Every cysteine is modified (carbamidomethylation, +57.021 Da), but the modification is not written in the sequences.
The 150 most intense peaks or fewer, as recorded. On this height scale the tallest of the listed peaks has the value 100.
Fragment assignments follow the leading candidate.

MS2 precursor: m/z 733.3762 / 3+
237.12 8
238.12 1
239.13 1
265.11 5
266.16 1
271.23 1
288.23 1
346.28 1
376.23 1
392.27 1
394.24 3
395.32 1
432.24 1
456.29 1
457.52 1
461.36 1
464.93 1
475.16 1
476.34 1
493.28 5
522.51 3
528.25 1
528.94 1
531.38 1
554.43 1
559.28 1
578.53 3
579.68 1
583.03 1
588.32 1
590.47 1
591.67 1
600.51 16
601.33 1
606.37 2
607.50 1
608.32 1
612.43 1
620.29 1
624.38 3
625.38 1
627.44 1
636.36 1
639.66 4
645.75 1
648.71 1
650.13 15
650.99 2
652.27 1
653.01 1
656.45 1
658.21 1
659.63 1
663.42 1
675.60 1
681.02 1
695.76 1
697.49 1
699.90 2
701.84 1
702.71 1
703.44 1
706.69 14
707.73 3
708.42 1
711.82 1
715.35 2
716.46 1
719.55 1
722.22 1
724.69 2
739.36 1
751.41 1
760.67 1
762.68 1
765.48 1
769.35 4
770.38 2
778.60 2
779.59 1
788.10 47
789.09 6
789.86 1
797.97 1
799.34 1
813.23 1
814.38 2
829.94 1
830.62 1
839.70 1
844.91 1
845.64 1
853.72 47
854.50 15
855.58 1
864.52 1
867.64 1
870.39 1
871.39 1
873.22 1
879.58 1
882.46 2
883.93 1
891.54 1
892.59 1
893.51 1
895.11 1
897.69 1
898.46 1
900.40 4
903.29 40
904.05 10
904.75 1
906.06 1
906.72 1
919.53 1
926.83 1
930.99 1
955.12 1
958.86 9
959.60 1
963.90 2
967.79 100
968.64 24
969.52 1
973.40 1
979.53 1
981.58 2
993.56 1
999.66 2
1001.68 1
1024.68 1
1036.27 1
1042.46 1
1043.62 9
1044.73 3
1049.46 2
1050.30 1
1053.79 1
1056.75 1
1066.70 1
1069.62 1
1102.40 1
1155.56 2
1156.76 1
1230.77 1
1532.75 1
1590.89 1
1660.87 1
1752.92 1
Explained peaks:
1043.62 → y9
522.51 → y9++
600.51 → y10++
650.13 → y11++
706.69 → y12++
788.10 → y13++
853.72 → y14++
903.29 → y15++
967.79 → y16++
699.90 → y17+++
265.11 → b2
394.24 → b3
493.28 → b4
624.38 → b5
900.40 → b7
578.53 → b9++
769.35 → b6-H2O
981.58 → b8-H2O
237.12 → a2
958.86 → y16-H2O++ or y16-NH3++
395.32 → b3 13C
625.38 → b5 13C
770.38 → b6-H2O 13C
1044.73 → y9 13C
Sequence: TYEVMYIVRPNIEEDAKK
Assignment confidence: firm, 99%
Modified residues: none
Theoretical neutral mass: 2197.1089 Da
Mass error: -1.0 ppm
Cleavages seen: 9 of 17
Residues the ladder does not order: P10-K18

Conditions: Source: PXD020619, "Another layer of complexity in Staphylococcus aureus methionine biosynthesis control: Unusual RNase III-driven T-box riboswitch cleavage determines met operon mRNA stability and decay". The sample originates from Staphylococcus aureus subsp. aureus str. Newman. The protease used was trypsin. Ion dissociation was performed by CID. Fragments were measured at unit resolution, so match them within 0.5 m/z.